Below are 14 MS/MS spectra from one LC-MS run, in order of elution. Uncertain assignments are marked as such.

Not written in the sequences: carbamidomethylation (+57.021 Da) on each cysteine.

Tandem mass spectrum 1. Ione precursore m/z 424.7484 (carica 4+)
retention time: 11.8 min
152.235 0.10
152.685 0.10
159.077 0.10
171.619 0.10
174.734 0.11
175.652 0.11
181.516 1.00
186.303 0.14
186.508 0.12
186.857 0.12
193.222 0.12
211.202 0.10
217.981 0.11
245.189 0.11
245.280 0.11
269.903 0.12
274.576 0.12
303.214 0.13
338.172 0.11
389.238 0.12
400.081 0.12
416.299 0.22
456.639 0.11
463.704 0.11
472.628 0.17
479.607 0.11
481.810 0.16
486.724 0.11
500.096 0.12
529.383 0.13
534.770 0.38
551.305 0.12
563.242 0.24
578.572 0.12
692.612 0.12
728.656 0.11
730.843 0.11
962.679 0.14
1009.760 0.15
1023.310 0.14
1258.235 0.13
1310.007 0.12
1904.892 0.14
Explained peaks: 303.214 (y2 +KR), 416.299 (y3 +I), 529.383 (y4 +L), 534.770 (b10++)
Candidate: GSHVHRPPAEVLIKR (90%)

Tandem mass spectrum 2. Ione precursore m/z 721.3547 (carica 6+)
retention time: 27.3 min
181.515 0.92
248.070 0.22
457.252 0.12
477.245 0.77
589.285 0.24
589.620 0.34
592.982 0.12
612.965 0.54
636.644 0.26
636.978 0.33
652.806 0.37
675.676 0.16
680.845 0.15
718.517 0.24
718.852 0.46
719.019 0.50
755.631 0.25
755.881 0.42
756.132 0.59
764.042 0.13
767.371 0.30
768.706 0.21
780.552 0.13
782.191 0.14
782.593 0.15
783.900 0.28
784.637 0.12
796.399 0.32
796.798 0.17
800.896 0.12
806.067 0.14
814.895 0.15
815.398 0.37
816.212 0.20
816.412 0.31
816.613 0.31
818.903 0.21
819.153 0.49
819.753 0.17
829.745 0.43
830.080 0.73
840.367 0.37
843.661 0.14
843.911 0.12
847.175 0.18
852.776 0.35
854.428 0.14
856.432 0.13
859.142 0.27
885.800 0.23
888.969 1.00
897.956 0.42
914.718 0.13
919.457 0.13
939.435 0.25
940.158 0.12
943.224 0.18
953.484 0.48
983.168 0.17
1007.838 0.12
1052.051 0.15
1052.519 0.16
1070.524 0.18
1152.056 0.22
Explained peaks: 856.432 (y7), 953.484 (y8 +P), 477.245 (y8++), 897.956 (y15++), 675.676 (y17+++ +MV), 1070.524 (y18++ +D), 1152.056 (y19++ +Y), 806.067 (y20+++ +I), 829.745 (y21+++ +A), 248.070 (b2 +SC), 840.367 (b8), 939.435 (b9 +V), 1052.519 (b10 +L), 652.806 (b12++ +HD), 814.895 (b15++ +PLN), 589.285 (b16+++ +H), 612.965 (b17+++ +A), 636.644 (b18+++ +A), 718.517 (prec-NH3^6), 589.620 (b16+++ 13C), 636.978 (b18+++ 13C), 830.080 (y21+++ 13C)
Candidate: SCVAHDAVVLHDPLNHAAIYDMVPRPPEQHPGNSYLFR (90%)

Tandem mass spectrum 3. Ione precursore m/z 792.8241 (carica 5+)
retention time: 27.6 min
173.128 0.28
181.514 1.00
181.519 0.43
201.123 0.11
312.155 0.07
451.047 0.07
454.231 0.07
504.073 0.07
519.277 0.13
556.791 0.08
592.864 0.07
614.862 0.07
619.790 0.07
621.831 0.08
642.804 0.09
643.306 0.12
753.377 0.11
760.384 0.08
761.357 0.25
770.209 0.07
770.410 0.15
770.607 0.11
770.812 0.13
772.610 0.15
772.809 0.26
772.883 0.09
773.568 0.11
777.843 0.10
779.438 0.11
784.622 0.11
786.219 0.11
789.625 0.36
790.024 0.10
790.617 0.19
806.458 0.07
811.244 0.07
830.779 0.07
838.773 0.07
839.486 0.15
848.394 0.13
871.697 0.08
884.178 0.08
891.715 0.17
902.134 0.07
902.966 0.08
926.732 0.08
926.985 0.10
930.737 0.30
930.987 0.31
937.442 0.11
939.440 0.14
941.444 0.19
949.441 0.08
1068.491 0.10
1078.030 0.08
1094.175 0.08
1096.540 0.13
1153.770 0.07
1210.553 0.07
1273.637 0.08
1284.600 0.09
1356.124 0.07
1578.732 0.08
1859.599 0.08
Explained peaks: 848.394 (y8), 949.441 (y9 +T), 1284.600 (y12 +PTH), 642.804 (y12++), 772.883 (y14++ +FL), 1078.030 (y20++), 770.209 (y37^5), 839.486 (b17++), 1068.491 (y10-H2O), 643.306 (y12++ 13C), 770.410 (y37^5 13C), 770.607 (y37^5 13C2), 770.812 (y37^5 13C3)
Candidate: IKGVGDVLAGRVEQGVVKPGDEVIFLPTHTTANPCTGK (60%)

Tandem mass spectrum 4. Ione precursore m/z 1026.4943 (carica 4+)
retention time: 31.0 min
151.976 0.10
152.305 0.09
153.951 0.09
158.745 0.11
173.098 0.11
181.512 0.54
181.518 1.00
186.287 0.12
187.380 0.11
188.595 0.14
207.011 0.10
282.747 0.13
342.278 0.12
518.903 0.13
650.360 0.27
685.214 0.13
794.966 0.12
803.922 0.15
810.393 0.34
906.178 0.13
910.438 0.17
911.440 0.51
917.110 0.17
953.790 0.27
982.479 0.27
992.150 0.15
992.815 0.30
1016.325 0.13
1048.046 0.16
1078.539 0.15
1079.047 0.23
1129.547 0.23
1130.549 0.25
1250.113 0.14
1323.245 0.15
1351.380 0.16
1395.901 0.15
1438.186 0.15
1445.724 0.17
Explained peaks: 650.360 (y6), 810.393 (y7 +C), 911.440 (y8 +T), 982.479 (y9 +A), 1129.547 (y10 +F), 1078.539 (b19++), 1438.186 (b25++), 992.150 (b26+++ +V), 1079.047 (b19++ 13C), 1130.549 (y10 13C)
Candidate: LKEELVQTAHNDKINGM[+15.9949]AFPNEYSEVFATCGTGFIR (60%)

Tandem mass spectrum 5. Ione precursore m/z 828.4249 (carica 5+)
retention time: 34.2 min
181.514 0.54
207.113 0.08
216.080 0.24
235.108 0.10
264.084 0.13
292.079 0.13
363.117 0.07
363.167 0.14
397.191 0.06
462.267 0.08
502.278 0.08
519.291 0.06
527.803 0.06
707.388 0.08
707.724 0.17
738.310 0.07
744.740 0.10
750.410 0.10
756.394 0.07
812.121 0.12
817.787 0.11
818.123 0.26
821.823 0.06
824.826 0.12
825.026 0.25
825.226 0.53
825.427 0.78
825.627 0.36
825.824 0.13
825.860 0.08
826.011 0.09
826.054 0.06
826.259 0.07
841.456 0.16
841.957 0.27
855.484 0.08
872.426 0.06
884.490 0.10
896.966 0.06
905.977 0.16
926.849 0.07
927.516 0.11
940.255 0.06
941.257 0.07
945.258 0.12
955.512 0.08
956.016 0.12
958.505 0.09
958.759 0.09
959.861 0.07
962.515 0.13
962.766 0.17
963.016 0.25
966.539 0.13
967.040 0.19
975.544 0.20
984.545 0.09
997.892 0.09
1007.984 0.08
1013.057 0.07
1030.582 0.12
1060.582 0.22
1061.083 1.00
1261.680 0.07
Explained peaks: 462.267 (y4), 975.544 (y18++), 817.787 (y23+++), 855.484 (y24+++ +L), 926.849 (y26+++ +DV), 292.079 (b2 +CM), 363.117 (b3 +A), 738.310 (b12++), 966.539 (y18-H2O++), 264.084 (a2), 824.826 (prec-H2O^5), 825.026 (prec-NH3^5), 818.123 (y23+++ 13C), 825.226 (prec-NH3^5 13C), 825.427 (prec-NH3^5 13C2), 825.627 (prec-NH3^5 13C3), 967.040 (y18-H2O++ 13C)
Candidate: CMACDRPLDQLDVLPGPHIPTQQLPIRVPAATDVSTR (60%)

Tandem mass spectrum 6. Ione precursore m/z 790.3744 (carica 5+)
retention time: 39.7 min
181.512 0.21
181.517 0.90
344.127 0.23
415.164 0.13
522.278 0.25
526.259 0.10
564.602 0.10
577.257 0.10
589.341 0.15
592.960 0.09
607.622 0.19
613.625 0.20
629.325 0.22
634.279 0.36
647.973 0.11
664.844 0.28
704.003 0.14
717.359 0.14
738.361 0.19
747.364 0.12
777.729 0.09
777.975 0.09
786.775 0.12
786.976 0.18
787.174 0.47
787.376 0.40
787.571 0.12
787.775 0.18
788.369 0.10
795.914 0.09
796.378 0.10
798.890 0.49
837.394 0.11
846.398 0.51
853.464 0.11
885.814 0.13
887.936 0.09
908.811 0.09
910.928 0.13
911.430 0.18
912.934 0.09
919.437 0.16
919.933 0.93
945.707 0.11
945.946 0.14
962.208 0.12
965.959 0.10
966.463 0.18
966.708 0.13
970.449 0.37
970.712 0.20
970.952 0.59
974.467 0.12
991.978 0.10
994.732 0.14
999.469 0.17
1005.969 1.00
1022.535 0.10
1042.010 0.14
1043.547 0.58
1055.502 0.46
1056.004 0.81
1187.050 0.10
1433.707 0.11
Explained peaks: 589.341 (y5), 1043.547 (y9), 522.278 (y9++), 629.325 (y11++ +DV), 664.844 (y12++ +A), 738.361 (y13++ +M[+15.9949]), 526.259 (y14+++ +T), 846.398 (y15++ +D), 564.602 (y15+++), 919.933 (y16++ +F), 613.625 (y16+++), 1433.707 (b13), 717.359 (b13++), 798.890 (b14++ +Y), 912.934 (b16++ +PM), 970.449 (b17++ +D), 1005.969 (b18++ +A), 1055.502 (b19++ +V), 704.003 (b19+++), 837.394 (y15-H2O++), 887.936 (y16-CH4SO++), 910.928 (y16-H2O++), 786.775 (prec-H2O^5), 786.976 (prec-NH3^5), 344.127 (int(PMD)), 415.164 (int(PMDA)), 787.174 (prec-NH3^5 13C), 787.376 (prec-NH3^5 13C2), 787.571 (prec-NH3^5 13C3), 911.430 (y16-H2O++ 13C), 970.952 (b17++ 13C), 1056.004 (b19++ 13C)
Candidate: KLSDGSLM[+15.9949]TFSHIYPMDAVFDTM[+15.9949]ADVPEEVATNKR (90%)

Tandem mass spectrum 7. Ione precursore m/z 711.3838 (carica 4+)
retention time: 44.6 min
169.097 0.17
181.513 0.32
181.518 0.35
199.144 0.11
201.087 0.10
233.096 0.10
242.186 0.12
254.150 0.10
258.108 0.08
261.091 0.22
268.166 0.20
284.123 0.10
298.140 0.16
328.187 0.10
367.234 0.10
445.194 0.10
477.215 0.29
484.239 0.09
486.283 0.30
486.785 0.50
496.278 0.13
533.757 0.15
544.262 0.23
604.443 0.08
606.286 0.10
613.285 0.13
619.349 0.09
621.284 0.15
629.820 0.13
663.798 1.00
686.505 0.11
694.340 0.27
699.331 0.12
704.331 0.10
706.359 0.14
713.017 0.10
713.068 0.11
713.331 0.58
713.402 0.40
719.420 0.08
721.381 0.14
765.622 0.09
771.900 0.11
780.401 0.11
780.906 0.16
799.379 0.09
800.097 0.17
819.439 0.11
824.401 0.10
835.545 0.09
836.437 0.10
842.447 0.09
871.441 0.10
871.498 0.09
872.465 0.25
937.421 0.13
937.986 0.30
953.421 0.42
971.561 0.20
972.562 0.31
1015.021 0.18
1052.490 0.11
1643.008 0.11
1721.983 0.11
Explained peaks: 619.349 (y5), 971.561 (y9), 486.283 (y9++), 242.186 (b2 +KI), 836.437 (b16++), 780.401 (b23+++), 842.447 (y16-NH3++)
Candidate: KIASGEEKELGDISTLAEPGVVDMLIK (60%)

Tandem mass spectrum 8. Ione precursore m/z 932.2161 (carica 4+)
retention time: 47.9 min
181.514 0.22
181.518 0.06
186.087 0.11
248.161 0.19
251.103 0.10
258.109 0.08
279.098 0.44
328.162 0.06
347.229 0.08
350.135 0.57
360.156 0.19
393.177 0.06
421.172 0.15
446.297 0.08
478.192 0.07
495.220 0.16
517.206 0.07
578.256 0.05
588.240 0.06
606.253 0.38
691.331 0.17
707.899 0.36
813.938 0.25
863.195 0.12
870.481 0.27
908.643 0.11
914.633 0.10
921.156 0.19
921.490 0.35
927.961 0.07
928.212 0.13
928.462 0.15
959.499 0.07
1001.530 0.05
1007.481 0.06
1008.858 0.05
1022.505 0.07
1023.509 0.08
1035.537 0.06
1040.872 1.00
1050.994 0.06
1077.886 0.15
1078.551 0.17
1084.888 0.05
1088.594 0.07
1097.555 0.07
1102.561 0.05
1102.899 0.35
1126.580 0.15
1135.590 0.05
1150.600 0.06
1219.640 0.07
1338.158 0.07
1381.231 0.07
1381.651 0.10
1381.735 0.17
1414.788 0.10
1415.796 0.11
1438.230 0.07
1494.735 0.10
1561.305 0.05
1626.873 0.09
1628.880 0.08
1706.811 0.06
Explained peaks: 248.161 (y2 +TK), 347.229 (y3 +V), 446.297 (y4 +V), 1088.594 (y10), 1414.788 (y13 +PTK), 707.899 (y13++), 1626.873 (y15 +PD), 813.938 (y15++), 870.481 (y16++ +I), 1001.530 (y18++ +FD), 1150.600 (y21++ +NAL), 1381.231 (y25++), 921.156 (y25+++), 959.499 (y26+++ +D), 1040.872 (y28+++ +PF), 1102.561 (y30+++ +GQ), 279.098 (b2 +YD), 350.135 (b3 +A), 421.172 (b4 +A), 478.192 (b5 +G), 606.253 (b6 +Q), 588.240 (b6-H2O), 251.103 (a2), 393.177 (a4), 578.256 (a6), 927.961 (prec-NH3++++), 186.087 (int(GQ)), 258.109 (int(DAA)), 328.162 (int(AAGQ)), 360.156 (int(PFD)), 921.490 (y25+++ 13C), 928.212 (prec-NH3++++ 13C), 928.462 (prec-NH3++++ 13C2), 1381.735 (y25++ 13C), 1415.796 (y13 13C)
Candidate: YDAAGQPFDPNLHNALFDIPDPTKENNTIAVVTK (90%)

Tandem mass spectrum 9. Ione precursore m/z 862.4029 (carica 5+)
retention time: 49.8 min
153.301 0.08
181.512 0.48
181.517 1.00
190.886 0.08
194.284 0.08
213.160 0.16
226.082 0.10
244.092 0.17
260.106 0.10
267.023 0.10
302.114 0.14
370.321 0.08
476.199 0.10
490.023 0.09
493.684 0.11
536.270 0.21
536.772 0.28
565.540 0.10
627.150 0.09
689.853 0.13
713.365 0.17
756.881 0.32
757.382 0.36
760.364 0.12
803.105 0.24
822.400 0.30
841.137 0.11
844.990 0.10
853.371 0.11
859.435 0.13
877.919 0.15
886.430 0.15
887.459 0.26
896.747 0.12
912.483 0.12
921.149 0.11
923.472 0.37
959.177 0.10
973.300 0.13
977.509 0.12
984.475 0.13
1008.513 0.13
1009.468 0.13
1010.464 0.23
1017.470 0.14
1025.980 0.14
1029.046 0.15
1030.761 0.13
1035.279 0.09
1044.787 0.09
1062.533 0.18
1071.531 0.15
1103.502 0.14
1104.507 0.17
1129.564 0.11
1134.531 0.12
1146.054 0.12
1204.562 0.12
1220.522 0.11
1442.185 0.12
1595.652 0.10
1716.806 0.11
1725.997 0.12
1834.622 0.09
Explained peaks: 713.365 (y13++), 756.881 (y14++ +S), 822.400 (y15++ +M), 886.430 (y16++ +Q), 1009.468 (y18++ +DM), 302.114 (b2 +WD), 1146.054 (b20++), 877.919 (y16-NH3++), 757.382 (y14++ 13C)
Candidate: WDVETGALLQEQQVHEDAIQDMQMSPDETHVITASLDK (60%)

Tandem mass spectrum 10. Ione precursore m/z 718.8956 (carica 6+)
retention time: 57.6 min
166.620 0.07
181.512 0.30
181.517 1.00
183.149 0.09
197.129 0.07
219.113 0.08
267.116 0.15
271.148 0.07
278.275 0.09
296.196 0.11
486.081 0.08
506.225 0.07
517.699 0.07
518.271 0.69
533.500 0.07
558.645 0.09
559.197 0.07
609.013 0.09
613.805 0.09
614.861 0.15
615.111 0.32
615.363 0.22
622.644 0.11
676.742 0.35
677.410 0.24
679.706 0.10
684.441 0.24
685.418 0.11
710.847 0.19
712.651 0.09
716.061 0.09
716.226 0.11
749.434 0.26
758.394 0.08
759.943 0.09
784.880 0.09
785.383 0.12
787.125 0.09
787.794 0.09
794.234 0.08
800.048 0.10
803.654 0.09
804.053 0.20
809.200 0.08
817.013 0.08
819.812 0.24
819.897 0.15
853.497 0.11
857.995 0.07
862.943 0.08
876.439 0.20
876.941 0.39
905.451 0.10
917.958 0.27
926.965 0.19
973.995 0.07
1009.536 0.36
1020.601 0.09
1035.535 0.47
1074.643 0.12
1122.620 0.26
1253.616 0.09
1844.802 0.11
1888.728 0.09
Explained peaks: 684.441 (y6), 1074.643 (y10), 685.418 (y13++ +PVV), 676.742 (y19+++), 749.434 (y21+++ +SM), 787.125 (y22+++ +L), 710.847 (b13++), 819.897 (b15++ +FA), 876.439 (b16++ +L), 926.965 (b17++ +T), 917.958 (b17-H2O++), 267.116 (a2), 716.061 (prec-NH3^6), 296.196 (int(PVV)), 716.226 (prec-NH3^6 13C), 876.941 (b16++ 13C)
Candidate: YMFGPHPIPGSHVFALTPLSMGFVNLKPVVPGHVLVSPLR (90%)

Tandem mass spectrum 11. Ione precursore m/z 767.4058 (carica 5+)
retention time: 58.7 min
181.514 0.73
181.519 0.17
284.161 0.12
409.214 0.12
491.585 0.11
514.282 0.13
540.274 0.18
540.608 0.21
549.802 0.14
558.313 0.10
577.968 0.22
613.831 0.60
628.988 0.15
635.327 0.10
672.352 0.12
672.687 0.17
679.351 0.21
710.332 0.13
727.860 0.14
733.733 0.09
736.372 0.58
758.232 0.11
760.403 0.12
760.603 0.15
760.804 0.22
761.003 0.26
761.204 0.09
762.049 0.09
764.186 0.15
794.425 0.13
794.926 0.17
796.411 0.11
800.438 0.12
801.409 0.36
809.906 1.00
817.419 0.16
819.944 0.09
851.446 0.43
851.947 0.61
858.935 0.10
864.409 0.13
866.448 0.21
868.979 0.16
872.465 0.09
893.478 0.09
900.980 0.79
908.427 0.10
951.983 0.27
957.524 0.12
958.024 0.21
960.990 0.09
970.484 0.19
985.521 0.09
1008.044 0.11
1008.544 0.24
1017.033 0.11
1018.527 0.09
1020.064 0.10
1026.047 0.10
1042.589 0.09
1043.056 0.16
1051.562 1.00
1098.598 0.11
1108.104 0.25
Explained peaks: 801.409 (y7), 1042.589 (y9 +LK), 794.425 (y14++), 851.446 (y15++ +N), 900.980 (y16++ +V), 957.524 (y17++ +L), 1008.044 (y18++ +T), 1051.562 (y19++ +S), 1108.104 (y20++ +I), 817.419 (b7), 409.214 (b7++), 514.282 (b9++ +PL), 1098.598 (b10 +A), 549.802 (b10++), 613.831 (b11++ +Q), 679.351 (b12++ +M), 736.372 (b13++ +N), 809.906 (b14++ +F), 540.274 (b14+++), 866.448 (b15++ +I), 577.968 (b15+++), 1017.033 (b18++ +STL), 868.979 (y16-CH4SO++), 1043.056 (y19-NH3++), 727.860 (b13-NH3++), 951.983 (b17-NH3++), 540.608 (b14+++ 13C), 794.926 (y14++ 13C), 851.947 (y15++ 13C), 958.024 (y17++ 13C), 1008.544 (y18++ 13C)
Candidate: KSYSHITPLAQMNFISTLVNIM[+15.9949]EGVLKPENLSNK (90%)

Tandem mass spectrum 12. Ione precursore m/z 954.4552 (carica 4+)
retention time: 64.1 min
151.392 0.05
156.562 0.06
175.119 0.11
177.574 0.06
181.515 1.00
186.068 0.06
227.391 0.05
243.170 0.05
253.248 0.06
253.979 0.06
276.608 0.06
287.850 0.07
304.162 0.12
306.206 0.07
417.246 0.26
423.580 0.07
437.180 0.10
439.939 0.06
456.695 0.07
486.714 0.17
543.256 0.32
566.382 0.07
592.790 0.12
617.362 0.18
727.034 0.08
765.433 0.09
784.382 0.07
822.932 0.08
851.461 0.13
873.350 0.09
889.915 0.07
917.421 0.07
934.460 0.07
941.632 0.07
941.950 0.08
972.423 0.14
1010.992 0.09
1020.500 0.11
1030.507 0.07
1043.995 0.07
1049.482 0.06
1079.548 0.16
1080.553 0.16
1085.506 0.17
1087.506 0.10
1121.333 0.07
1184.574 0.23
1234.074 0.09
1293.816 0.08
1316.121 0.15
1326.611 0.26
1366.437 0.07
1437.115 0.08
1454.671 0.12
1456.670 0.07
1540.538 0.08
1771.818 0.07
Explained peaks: 175.119 (y1 +R), 304.162 (y2 +E), 417.246 (y3 +I), 617.362 (y5 +SI), 851.461 (y7 +SF), 1079.548 (y9 +NN), 1326.611 (y11 +SC), 1454.671 (y12 +Q), 784.382 (y13++ +L), 941.950 (y16++ +LSD), 1316.121 (y23++), 873.350 (b7), 437.180 (b7++), 972.423 (b8 +V), 486.714 (b8++), 1085.506 (b9 +L), 543.256 (b9++), 1184.574 (b10 +V), 592.790 (b10++), 917.421 (b16++), 1010.992 (y18-H2O++), 1234.074 (y22-NH3++), 1080.553 (y9 13C)
Candidate: SCERNPEVLVFTDTQGVLSDLQSCNNSFSIIER (90%)

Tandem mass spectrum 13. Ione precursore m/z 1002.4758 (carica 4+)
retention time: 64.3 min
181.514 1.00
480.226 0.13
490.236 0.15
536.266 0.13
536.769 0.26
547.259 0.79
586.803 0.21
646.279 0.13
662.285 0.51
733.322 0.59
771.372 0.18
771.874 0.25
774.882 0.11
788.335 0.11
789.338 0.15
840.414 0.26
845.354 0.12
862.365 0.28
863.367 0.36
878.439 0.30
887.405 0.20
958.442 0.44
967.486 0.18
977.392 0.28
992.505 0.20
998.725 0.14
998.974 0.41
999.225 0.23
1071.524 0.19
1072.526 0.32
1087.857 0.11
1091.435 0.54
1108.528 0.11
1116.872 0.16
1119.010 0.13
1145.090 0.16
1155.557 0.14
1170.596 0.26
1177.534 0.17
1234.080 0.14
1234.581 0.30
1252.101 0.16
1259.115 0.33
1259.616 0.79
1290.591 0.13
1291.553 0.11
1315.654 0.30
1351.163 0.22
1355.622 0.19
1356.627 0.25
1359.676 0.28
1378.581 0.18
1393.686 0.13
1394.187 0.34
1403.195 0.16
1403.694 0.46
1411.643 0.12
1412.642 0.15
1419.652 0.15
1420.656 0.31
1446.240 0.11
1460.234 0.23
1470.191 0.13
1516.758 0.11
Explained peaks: 490.236 (y6), 547.259 (y7 +G), 662.285 (y8 +D), 733.322 (y9 +A), 862.365 (y10 +E), 977.392 (y11 +D), 1091.435 (y12 +N), 1291.553 (y14 +SL), 646.279 (y14++), 1378.581 (y15 +S), 1116.872 (y32+++), 788.335 (b6), 887.405 (b7 +V), 958.442 (b8 +A), 1071.524 (b9 +L), 536.266 (b9++), 1170.596 (b10 +V), 771.372 (b13++ +QNE), 878.439 (b15++ +IT), 1393.686 (b24-NH3++), 771.874 (b13++ 13C), 1394.187 (b24-NH3++ 13C)
Candidate: VRDQCEVALVQNEITNIFRDDLSSLNDEADGGGGGSR (90%)

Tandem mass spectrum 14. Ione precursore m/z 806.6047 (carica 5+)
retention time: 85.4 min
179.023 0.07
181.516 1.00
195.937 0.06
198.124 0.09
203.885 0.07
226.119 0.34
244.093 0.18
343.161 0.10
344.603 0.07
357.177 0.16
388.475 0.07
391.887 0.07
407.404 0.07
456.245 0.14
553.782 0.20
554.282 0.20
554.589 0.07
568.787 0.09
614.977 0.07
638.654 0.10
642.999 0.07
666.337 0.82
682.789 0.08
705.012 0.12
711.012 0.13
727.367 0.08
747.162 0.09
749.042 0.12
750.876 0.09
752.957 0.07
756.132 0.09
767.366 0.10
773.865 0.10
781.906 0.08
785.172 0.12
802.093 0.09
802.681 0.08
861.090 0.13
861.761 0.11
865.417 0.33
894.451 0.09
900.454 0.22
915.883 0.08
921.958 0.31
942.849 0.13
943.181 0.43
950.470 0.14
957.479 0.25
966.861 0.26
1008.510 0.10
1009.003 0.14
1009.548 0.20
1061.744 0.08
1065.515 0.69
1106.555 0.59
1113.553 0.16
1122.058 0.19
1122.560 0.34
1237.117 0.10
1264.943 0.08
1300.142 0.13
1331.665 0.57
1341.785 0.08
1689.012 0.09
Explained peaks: 1106.555 (y9), 553.782 (y9++), 1331.665 (y11 +PQ), 666.337 (y11++), 865.417 (b18++), 921.958 (b19++ +I), 614.977 (b19+++), 957.479 (b20++ +A), 638.654 (b20+++), 1065.515 (b22++ +TD), 1122.058 (b23++ +L), 1300.142 (b26++ +LDQ), 1113.553 (b23-NH3++), 343.161 (int(DQV)), 357.177 (int(LDQ)), 456.245 (int(LDQV)), 554.282 (y9++ 13C), 1122.560 (b23++ 13C)
Candidate: TEGAAGGAGTRREDVVMAIATDLLDQVPQPFNLEEVMK (60%)

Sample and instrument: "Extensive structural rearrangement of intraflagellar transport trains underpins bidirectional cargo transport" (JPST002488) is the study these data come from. Organism: Chlamydomonas reinhardtii. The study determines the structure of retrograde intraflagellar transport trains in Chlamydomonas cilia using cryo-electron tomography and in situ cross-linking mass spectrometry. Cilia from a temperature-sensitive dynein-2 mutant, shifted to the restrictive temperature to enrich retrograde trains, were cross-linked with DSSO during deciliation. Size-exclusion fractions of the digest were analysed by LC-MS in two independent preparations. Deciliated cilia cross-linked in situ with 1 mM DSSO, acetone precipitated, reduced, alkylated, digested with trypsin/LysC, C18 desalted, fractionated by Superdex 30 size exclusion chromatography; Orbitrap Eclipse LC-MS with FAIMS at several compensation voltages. The digesting enzyme was trypsin. Note that the instrument was Orbitrap Eclipse.